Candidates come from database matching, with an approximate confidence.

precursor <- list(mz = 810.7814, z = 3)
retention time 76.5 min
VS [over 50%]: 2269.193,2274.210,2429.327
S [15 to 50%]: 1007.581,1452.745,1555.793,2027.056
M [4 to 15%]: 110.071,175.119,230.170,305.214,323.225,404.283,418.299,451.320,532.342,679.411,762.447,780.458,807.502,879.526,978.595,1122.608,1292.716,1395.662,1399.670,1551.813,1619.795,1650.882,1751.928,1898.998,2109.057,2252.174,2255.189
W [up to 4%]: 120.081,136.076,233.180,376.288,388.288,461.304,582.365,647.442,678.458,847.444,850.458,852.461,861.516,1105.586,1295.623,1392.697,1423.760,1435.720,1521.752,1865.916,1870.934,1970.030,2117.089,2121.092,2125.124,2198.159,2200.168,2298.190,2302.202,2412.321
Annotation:
imm F 120.081
y_1 175.119
cleaved tag 305.214
a_1 376.288
b_1 404.283
b_2 461.304
b_3 532.342
y_3 678.458
b_4 679.411
b_5-H2O 762.447
b_5 780.458
y_4 807.502
b_6-H2O 861.516
b_6 879.526
b_7 978.595
y_6 1007.581
y_7-NH3 1105.586
y_7 1122.608
y_8 1292.716
b_10 1423.760
y_9-NH3 1435.720
y_9 1452.745
y_10 1551.813
y_11 1650.882
y_12 1751.928
y_13 1898.998
y_14 1970.030
y_15 2027.056
Top hit: (tmtpro)-VGAFTVVC(cam)K(ac)DAEEAK(tmtpro)R, probability 90%
Elemental formula: C94[13C]14H178N24[15N]4O32S
Calculated mass: 2429.3234 Da
Error: -0.4 ppm
Matched intensity: 33%
Backbone bonds with an ion: 13 of 15
Protein's organism: Rattus norvegicus
Measured neutral mass: 2429.322 Da
Stretches of unproven order: A11-E12, A14-K15

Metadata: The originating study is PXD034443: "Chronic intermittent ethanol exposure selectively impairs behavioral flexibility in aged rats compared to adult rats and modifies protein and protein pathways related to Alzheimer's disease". Organism: Rattus norvegicus. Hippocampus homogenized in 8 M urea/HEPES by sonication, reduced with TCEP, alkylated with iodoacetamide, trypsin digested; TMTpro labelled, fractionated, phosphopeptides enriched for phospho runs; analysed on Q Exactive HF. Sample details: material: hippocampus; time: young adult (8 weeks old at start); tmt mix: ethanol gavage and water gavage rats; fraction: 6. Peptides were produced with trypsin as the protease. For these measurements the instrument was Q Exactive HF.